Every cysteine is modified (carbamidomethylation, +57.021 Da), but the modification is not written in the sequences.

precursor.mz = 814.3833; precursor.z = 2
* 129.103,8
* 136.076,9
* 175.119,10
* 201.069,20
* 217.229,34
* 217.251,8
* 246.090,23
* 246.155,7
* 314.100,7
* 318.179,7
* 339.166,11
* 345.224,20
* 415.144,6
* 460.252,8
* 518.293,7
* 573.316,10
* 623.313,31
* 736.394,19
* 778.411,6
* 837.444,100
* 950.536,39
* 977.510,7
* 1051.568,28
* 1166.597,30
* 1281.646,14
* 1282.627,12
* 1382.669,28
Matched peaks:
175.12  y(1)
246.16  y(2)
345.22  y(3)
460.25  y(4)
623.31  y(5)
736.39  y(6)
837.44  y(7)
950.54  y(8)
1051.57  y(9)
1166.60  y(10)
1281.65  y(11)
1382.67  y(12)
246.09  b(2)
136.08  Y immonium
Candidates:
1. MNTDDTITIYDVAR - 99%
Formula: C68H110N18O26S
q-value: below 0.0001
Source protein: Catabolite control protein A (ccpA, O07329)
Species: Streptococcus mutans
Stretches of unproven order: M1-N2

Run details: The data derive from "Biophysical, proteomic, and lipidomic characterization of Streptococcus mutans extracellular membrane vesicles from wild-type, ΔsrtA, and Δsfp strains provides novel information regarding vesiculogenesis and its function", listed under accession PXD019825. The sample analysed here came from Streptococcus mutans serotype C. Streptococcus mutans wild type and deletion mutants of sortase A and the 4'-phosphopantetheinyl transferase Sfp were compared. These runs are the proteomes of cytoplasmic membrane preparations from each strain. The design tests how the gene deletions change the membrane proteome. Sample details: material: cytoplasmic membrane; medium: Terleckyj defined medium; genotype: sfp deletion. Digestion of the proteins employed trypsin. Spectra were acquired on Q Exactive HF.